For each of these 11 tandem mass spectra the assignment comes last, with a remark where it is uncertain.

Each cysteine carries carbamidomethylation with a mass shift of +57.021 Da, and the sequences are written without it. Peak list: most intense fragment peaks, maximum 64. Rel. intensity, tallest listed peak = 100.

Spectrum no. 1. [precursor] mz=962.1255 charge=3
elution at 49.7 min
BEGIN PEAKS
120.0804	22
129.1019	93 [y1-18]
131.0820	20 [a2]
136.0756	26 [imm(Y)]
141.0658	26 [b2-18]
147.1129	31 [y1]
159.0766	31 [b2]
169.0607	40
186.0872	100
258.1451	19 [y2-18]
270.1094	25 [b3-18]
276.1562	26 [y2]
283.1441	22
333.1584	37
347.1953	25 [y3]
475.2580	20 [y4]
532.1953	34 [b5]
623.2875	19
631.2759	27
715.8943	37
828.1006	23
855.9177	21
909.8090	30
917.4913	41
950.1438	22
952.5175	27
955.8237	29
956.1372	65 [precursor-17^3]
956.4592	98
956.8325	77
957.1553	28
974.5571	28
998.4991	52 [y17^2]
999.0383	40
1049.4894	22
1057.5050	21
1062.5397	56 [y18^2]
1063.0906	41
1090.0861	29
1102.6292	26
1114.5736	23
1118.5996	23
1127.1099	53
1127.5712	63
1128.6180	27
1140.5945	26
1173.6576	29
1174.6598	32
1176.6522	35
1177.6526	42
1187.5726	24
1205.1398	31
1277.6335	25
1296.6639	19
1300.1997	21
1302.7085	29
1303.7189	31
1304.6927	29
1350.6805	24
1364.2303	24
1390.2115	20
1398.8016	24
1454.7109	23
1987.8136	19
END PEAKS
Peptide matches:
1. GTEDEVEKYSESVKEAQEKLEQAEK via the M+1 peak - moderate, 75%
2. GTEDEVEKYSESVKEAQ[+0.9840]EKLEQAEK - very low, 15%
Protein's organism: Homo sapiens

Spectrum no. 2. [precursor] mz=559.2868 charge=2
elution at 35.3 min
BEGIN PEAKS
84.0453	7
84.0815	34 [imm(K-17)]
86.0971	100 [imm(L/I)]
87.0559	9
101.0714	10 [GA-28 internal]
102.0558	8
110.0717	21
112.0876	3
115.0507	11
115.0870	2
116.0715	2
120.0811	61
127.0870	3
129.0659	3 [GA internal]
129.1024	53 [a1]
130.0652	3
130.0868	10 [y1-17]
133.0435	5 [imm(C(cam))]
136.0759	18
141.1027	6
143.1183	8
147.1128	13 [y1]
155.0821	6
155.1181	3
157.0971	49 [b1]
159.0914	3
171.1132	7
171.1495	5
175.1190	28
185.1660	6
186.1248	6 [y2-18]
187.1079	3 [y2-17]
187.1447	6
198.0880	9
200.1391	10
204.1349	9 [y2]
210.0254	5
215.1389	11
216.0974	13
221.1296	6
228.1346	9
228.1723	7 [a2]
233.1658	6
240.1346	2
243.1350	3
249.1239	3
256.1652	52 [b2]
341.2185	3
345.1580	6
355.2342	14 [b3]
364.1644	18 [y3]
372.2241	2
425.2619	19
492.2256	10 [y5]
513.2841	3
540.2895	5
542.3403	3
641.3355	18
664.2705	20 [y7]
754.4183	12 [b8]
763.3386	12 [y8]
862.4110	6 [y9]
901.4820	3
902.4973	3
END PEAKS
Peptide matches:
1. [+43.0058]-LVVVGDGACGK - very high, 99%
Modifications: carbamylation on the N-terminus; Protein's organism: Homo sapiens; Residues whose order the peaks leave open: G5-D6, G7-A8

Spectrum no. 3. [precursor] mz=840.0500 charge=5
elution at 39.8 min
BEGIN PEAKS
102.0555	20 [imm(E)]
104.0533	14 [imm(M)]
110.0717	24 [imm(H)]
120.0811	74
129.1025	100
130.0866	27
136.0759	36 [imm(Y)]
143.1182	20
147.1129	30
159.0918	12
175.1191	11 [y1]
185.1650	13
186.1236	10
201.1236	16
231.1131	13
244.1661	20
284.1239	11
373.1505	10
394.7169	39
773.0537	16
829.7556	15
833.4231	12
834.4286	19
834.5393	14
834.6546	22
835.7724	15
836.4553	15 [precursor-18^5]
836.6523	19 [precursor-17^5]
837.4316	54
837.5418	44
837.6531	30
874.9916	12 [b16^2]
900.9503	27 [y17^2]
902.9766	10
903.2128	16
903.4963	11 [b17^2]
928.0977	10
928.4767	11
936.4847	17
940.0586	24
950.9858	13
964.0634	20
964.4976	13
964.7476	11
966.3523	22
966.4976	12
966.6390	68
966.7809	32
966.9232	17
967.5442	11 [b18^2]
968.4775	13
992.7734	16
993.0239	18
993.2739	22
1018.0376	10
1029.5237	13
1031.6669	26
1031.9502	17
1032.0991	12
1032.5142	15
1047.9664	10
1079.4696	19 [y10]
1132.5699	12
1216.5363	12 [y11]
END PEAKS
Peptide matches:
1. KVLLDGVQN[+0.9840]PRAEDLVGKSLYVSATVILHSGSDMVQAER - very low, 35%
2. KVLLDGVQ[+0.9840]NPRAEDLVGKSLYVSATVILHSGSDMVQAER - very low, 25%

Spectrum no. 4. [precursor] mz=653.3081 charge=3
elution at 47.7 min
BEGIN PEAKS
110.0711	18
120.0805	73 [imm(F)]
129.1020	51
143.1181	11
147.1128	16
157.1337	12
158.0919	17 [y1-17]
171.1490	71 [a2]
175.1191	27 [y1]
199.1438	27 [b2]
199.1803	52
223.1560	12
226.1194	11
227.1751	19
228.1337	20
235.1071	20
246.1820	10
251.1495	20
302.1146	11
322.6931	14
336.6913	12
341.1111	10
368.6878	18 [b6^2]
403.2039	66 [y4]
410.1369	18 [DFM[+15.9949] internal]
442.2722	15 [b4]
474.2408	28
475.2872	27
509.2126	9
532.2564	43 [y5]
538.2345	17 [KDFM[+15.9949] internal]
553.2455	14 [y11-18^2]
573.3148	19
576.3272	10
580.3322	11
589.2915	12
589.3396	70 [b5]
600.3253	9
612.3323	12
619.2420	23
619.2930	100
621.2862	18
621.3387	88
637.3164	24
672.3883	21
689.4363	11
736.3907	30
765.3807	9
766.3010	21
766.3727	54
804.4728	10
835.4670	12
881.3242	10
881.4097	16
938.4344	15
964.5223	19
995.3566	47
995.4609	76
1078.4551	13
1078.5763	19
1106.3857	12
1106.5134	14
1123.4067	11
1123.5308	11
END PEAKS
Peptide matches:
1. VVKDFM[+15.9949]VQGGDFSEGNGR - high, 90%
Modifications: oxidation on M6; Protein's organism: Homo sapiens; Residues whose order the peaks leave open: K3-D4, V7-S13, G15-G17

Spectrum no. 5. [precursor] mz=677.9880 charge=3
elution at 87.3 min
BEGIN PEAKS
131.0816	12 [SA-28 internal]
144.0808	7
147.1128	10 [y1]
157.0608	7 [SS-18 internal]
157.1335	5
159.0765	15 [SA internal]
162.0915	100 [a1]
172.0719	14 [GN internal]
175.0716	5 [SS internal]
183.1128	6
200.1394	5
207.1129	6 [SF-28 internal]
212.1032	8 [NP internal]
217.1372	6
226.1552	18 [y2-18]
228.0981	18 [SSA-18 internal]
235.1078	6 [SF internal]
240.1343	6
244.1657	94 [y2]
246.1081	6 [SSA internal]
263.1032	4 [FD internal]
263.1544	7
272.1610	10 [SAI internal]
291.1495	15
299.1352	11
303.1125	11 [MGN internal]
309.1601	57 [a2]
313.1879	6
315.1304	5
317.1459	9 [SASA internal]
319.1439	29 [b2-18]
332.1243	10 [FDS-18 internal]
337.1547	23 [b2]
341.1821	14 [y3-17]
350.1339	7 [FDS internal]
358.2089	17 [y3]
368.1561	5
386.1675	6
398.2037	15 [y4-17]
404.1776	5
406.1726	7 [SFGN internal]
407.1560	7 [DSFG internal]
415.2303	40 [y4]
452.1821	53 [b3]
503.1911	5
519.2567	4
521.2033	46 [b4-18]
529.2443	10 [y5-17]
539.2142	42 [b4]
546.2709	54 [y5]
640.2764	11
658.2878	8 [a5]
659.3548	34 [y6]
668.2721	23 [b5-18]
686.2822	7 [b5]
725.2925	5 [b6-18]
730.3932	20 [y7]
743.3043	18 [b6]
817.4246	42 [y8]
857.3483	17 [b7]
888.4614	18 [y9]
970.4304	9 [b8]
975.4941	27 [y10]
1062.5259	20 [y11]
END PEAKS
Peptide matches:
1. [+42.0106]-FFDSFGNLSSASAIMGNPK - very high, 99%
Modifications: acetylation on the N-terminus; Residues whose order the peaks leave open: F1-F2

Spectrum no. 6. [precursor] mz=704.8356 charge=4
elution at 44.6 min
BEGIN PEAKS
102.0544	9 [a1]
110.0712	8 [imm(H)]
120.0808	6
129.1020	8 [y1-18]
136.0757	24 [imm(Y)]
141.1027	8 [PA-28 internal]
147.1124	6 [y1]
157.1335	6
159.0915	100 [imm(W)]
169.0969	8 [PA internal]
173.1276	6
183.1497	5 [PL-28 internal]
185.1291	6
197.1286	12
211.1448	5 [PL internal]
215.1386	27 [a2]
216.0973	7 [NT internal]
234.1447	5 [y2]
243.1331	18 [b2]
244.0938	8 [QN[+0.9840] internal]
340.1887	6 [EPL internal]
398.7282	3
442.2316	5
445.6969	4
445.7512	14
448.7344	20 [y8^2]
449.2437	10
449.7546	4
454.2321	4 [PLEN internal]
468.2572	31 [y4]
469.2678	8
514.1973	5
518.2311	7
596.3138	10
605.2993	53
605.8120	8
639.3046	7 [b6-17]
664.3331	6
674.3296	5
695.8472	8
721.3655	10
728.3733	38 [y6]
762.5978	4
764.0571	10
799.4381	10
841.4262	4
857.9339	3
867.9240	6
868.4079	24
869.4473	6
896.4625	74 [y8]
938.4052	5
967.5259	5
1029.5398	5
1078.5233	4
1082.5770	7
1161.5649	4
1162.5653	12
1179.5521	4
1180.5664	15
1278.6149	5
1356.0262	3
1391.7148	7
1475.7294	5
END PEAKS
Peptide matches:
1. EIIQN[+0.9840]GHEEEPLENTWPAPYPHSK - low, 60%
2. EIIQNGHEEEPLENTWPAPYPHSK via the M+1 peak - very low, 10%
3. EIIQ[+0.9840]NGHEEEPLENTWPAPYPHSK - very low, 10%
4. EIIQNGHEEEPLEN[+0.9840]TWPAPYPHSK - very low, 5%
Protein's organism: Homo sapiens

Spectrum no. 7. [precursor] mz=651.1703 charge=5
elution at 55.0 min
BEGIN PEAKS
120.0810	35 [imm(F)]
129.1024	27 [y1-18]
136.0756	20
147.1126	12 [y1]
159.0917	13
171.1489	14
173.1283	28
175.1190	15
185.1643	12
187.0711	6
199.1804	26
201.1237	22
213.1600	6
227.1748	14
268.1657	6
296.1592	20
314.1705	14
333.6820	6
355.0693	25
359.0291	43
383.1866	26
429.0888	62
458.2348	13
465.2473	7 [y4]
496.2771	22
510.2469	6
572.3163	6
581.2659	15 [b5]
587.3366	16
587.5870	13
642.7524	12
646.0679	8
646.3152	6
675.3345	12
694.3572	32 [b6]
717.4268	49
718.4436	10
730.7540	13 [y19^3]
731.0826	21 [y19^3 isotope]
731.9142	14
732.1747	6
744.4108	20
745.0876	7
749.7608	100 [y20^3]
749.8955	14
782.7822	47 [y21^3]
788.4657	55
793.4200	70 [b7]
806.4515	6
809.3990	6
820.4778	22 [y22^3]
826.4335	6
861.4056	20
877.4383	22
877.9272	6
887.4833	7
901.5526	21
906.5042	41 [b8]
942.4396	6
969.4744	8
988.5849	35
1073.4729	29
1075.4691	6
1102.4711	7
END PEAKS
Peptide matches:
1. SQIHDIVLVGGSTRIPKIQKLLQDFFNGK - high, 90%
Modifications: none; Protein's organism: Homo sapiens; Residues whose order the peaks leave open: S1-D5, G11-F25, F26-G28

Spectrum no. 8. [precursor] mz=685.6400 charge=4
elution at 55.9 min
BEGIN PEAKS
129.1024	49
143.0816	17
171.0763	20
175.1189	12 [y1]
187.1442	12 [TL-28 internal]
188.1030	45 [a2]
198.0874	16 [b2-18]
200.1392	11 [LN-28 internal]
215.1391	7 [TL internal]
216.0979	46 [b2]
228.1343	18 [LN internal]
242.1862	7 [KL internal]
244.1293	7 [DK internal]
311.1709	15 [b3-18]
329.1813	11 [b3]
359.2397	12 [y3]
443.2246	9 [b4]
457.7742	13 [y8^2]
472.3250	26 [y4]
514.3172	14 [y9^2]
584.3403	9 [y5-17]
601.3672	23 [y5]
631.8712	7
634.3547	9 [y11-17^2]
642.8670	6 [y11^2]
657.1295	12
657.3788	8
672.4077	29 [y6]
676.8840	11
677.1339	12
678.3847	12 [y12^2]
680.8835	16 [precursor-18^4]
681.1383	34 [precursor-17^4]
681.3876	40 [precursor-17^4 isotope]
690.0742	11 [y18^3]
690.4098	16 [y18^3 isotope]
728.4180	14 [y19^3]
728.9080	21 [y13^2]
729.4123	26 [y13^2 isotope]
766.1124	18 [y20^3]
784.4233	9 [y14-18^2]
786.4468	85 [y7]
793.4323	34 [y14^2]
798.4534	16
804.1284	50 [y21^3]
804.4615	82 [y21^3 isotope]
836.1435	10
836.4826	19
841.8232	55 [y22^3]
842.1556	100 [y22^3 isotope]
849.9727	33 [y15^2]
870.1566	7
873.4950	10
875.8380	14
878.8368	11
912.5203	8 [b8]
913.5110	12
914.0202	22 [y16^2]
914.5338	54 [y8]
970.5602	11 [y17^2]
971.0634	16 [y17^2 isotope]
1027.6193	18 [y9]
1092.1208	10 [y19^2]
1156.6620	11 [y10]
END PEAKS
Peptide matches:
1. NTLNIDKLKIETAQELKNAEIALR via the M+1 peak - high, 85%
Modifications: none; Protein's organism: Homo sapiens; Residues whose order the peaks leave open: N1-T2, A22-L23

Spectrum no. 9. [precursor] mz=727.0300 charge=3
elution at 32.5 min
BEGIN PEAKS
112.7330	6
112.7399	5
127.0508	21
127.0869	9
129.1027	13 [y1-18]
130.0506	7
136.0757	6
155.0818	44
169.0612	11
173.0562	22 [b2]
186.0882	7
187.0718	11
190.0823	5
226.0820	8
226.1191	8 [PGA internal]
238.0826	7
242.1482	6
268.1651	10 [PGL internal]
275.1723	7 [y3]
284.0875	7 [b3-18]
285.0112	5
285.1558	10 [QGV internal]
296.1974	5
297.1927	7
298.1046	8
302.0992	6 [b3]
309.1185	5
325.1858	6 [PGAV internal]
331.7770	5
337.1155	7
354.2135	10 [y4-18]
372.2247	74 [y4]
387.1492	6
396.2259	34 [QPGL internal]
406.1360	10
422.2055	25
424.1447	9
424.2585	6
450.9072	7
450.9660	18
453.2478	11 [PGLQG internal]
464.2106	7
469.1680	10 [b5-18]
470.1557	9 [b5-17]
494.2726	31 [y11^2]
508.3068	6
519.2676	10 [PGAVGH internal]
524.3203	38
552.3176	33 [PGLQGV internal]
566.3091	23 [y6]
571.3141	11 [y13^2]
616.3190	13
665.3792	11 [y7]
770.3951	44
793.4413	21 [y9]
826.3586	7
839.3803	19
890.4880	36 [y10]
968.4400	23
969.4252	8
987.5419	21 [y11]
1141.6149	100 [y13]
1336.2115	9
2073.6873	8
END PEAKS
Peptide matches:
1. GDQ[+0.9840]GQPGLQGVPGPPGAVGHPGAK - high, 85%
Modifications: deamidation on Q3; Protein's organism: Homo sapiens; Residues whose order the peaks leave open: G1-D2, G4-V11, P12-G13, G16-A17, G19-H20, G22-K24

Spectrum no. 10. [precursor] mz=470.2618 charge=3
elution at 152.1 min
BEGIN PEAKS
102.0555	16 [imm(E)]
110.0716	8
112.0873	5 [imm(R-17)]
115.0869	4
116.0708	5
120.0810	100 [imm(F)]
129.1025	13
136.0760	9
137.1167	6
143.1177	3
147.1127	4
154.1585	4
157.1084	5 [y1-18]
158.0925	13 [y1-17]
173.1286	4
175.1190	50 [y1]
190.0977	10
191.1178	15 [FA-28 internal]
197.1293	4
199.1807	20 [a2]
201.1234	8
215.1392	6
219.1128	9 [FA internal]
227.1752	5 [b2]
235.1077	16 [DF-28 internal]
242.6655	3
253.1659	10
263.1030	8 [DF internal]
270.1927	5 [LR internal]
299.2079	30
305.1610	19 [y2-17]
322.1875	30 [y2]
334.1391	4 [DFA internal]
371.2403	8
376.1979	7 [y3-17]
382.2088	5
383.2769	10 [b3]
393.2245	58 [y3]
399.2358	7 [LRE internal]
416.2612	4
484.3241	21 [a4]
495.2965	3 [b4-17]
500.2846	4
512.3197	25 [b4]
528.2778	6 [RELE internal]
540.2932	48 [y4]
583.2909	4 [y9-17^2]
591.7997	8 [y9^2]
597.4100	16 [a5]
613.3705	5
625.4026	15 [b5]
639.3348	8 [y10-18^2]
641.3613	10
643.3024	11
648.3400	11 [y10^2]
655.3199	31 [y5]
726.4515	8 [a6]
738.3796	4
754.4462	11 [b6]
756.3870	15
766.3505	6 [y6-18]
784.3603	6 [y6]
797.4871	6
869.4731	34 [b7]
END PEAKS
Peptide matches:
1. LLRELEDFAFR - very high, 99%
Modifications: none; Protein's organism: Homo sapiens; Residues whose order the peaks leave open: none

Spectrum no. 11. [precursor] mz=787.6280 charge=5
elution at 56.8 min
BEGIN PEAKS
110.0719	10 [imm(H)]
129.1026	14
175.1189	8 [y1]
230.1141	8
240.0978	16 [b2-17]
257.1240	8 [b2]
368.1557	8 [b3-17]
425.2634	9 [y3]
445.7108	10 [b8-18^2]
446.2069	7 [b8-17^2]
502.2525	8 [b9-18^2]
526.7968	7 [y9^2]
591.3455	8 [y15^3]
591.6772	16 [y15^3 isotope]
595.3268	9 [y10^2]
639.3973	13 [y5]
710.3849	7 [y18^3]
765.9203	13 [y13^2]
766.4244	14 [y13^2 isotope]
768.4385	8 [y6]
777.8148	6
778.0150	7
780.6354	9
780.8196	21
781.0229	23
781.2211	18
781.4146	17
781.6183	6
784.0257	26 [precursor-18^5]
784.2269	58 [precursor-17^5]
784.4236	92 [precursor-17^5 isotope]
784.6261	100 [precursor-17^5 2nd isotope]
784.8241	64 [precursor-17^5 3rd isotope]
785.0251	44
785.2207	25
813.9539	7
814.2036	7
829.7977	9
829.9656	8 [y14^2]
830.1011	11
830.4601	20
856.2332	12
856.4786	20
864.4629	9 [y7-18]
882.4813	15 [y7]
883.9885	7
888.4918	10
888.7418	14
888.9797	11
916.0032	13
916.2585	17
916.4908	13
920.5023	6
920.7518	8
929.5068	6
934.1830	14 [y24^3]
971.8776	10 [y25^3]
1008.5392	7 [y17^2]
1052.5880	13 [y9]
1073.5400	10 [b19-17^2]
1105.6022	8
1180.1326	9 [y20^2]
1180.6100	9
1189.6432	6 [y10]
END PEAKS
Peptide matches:
1. QQQEGLSHLISIIKDDLEDIKLVEHGLNETIHIR - high, 90%
Modifications: none; Protein's organism: Homo sapiens; Residues whose order the peaks leave open: Q3-L9, S11-K14, E18-D19, L22-E24, G26-L27, T30-I31, H32-I33

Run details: The sample derives from Homo sapiens. Digested with trypsin. Fragmentation = HCD.